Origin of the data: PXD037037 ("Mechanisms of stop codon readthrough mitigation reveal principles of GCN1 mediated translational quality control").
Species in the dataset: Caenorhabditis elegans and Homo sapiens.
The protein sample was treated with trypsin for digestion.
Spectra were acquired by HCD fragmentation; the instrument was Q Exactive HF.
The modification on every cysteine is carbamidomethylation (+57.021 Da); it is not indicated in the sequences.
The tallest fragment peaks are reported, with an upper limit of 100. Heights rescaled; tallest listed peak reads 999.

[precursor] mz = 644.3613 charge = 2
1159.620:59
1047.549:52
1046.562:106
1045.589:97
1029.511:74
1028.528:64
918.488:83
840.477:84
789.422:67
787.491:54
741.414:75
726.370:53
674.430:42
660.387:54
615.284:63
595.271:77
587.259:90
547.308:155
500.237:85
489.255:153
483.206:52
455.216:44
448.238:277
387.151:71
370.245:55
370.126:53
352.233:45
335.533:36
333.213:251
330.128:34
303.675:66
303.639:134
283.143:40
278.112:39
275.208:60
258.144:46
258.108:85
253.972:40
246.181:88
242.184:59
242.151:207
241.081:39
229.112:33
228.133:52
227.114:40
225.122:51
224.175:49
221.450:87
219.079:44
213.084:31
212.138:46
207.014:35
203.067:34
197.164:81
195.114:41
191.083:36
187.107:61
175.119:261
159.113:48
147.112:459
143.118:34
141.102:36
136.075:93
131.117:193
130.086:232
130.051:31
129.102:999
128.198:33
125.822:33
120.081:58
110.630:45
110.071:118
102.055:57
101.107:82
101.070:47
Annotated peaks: 147.112 (y1); 246.181 (y2); 333.213 (y3); 448.238 (y4); 547.308 (y5); 660.387 (y6); 789.422 (y7); 918.488 (y8); 1159.620 (y10); 242.184 (b2); 370.245 (b3); 741.414 (b6); 840.477 (b7); 129.102 (y1-H2O); 130.086 (y1-NH3); 1028.528 (y9-H2O); 1029.511 (y9-NH3); 224.175 (b2-H2O); 352.233 (b3-H2O); 101.107 (a1); 387.151 (int. QEE); 500.237 (int. LQEE); 101.070 (imm(Q)); 102.055 (imm(E))
Matches:
  KLQEEIVN(+0.98)SVK (0.99)
Molecular formula: C56H98N14O20; Monoisotopic mass: 1286.7082 Da; Backbone bonds with an ion: 10 of 10; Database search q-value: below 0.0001; From protein: Iron-sulfur clusters transporter ABCB7, mitochondrial (ABCB7, O75027); Protein positions: 735-745; Species: Homo sapiens; Observed mass: 1286.708 Da; Order taken from the database: none